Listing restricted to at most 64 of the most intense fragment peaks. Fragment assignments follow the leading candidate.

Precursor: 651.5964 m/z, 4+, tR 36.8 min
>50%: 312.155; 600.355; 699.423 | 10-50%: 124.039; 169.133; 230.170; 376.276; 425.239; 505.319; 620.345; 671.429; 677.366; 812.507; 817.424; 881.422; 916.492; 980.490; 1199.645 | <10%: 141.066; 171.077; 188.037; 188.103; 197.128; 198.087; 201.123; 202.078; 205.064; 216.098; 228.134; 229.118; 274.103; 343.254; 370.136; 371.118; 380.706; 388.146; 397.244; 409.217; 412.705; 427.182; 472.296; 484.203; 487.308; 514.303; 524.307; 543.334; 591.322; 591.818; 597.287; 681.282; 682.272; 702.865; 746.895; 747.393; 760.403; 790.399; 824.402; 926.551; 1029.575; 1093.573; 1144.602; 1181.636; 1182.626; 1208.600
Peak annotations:
169.133 → internal PV-CO
188.103 → internal NT-CO
197.128 → internal PV
198.087 → internal NT-H2O
201.123 → internal DI-CO
205.064 → internal GM[Oxidation]
216.098 → internal NT
228.134 → internal IN
229.118 → internal DI
230.170 → tag ion
274.103 → internal TGD
312.155 → internal DPV
343.254 → b1
376.276 → y1
380.706 → y5-CH4SO^2
388.146 → internal NTGD
412.705 → y5^2
425.239 → internal PVDI
427.182 → internal DPVD
472.296 → b2
487.308 → y2-H2O
505.319 → y2
524.307 → internal PVDIV
543.334 → b3
600.355 → b4
620.345 → y3
671.429 → a5
677.366 → y4
699.423 → b5
702.865 → y11^2
760.403 → y5-CH4SO
812.507 → b6
817.424 → y6-CH4SO
824.402 → y5
881.422 → y6
916.492 → y7-CH4SO
926.551 → b7
980.490 → y7
1029.575 → y8-CH4SO
1093.573 → y8
1144.602 → y9-CH4SO
1181.636 → b10-H2O
1182.626 → b10-NH3
1199.645 → b10
1208.600 → y9
Sequence: [TMT6plex]-IEAGVINTGDPVDIVGM[Oxidation]GDEK[TMT6plex]
ID confidence: 99%
Modified residues: a TMT 6/10/11-plex tag on the N-terminus, oxidation on M17 and a TMT 6/10/11-plex tag on K21
Formula: C106[13C]8H189N25[15N]2O39S
Intensity explained: 86%
Backbone bonds with an ion: 17 of 20
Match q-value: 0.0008
Precursor neutral mass: 2602.356 Da

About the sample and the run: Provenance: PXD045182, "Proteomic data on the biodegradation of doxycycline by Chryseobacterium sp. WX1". Taxonomy: Chryseobacterium sp. P567. Conditions of this sample: strain: WX1; material: cells; time: 24 h; medium: doxycycline degradation medium. The proteins were cleaved with trypsin. Spectra were acquired by HCD fragmentation; the instrument was Orbitrap Exploris 480.